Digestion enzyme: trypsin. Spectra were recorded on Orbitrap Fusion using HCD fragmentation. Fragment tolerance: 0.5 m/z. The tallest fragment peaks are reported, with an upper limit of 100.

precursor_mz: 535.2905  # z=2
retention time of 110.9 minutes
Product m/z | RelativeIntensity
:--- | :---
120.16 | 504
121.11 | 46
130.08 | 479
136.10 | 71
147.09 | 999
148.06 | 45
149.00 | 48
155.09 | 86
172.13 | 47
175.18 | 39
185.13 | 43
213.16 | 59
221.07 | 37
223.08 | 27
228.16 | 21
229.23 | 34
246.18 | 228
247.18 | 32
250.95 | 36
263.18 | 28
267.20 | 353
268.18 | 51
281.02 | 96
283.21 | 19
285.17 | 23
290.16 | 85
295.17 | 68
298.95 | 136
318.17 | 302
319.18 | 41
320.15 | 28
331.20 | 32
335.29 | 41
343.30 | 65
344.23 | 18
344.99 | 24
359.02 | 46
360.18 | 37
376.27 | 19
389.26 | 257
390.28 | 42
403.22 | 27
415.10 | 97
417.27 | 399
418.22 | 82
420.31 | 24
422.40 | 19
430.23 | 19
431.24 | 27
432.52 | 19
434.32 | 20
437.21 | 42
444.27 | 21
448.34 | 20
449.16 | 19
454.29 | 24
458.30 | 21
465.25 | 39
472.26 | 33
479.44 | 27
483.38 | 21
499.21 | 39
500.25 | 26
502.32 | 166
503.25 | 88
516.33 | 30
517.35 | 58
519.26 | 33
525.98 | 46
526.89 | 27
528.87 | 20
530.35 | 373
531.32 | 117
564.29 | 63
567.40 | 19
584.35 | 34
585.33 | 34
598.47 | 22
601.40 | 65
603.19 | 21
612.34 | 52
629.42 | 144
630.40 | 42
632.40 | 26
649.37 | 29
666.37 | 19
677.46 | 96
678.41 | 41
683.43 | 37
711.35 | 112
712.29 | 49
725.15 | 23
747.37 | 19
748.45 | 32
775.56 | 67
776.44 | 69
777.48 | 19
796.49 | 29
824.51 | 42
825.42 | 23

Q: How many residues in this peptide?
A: It has 9 residues.

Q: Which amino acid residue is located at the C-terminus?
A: Glutamine, i.e. Q.

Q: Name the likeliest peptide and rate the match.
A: FFPGYVLVQ - 99%

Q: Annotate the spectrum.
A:
y1: 147.09
y2: 246.18
y4: 458.30
y7: 775.56
b2: 295.17
b5: 612.34
b6: 711.35
b7: 824.51
y1-NH3: 130.08
y2-H2O: 228.16
b4-H2O: 431.24
a2: 267.20
immonium Y: 136.10
b6 13C: 712.29
b7 13C: 825.42

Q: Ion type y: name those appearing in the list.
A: y1, y2, y4 and y7.

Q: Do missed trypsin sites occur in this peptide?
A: None.

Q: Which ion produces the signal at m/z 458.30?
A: At m/z 458.30 the ion is y4, which denotes the last 4 residues (VLVQ), charge 1+.

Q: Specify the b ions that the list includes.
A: b2, b5, b6 and b7.